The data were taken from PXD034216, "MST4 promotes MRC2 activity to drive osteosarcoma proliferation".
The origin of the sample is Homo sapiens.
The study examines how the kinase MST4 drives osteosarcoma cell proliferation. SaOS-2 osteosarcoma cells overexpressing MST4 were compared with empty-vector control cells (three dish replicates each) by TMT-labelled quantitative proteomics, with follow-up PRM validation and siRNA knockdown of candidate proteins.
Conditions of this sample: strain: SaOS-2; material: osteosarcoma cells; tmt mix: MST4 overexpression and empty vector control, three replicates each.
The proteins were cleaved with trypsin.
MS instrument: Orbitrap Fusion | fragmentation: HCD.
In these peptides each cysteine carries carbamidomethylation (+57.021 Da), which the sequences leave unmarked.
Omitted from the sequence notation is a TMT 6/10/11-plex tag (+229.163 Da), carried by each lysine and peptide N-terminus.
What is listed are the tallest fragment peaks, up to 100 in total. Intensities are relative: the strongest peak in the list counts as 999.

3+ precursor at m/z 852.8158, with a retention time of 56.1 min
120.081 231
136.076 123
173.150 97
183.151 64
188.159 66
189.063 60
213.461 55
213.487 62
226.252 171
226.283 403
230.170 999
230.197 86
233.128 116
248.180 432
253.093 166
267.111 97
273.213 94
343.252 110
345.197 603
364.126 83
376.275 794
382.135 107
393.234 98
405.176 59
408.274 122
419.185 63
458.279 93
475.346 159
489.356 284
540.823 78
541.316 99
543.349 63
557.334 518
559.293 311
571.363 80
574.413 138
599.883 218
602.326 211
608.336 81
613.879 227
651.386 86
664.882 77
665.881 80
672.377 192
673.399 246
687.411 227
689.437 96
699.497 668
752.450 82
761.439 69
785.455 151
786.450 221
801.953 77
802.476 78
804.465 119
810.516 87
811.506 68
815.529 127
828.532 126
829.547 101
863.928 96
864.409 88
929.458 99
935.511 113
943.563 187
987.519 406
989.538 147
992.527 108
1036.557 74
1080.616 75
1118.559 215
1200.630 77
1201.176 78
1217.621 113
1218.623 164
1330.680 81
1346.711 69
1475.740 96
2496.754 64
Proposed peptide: DLKPSNIFFTMDDVVK 99%
Chemical formula: C109[13C]12H193N22[15N]3O32S; Backbone bonds with an ion: 13 of 15; Protein: Eukaryotic translation initiation factor 2-alpha kinase 3 (EIF2AK3, Q9NZJ5); Protein positions: 937-952; Taxon: Homo sapiens
Peak labels:
120.08	immonium F
230.17	whole tag
345.20	b1
376.28	y1
408.27	b3^2
458.28	b2
475.35	y2
557.33	b6^2
574.41	y3
613.88	b7^2
687.41	b8^2
689.44	y4
786.45	y5-H2O
802.48	b10-H2O^2
804.47	y5
815.53	b3
935.51	y6
1036.56	y7
1330.68	y9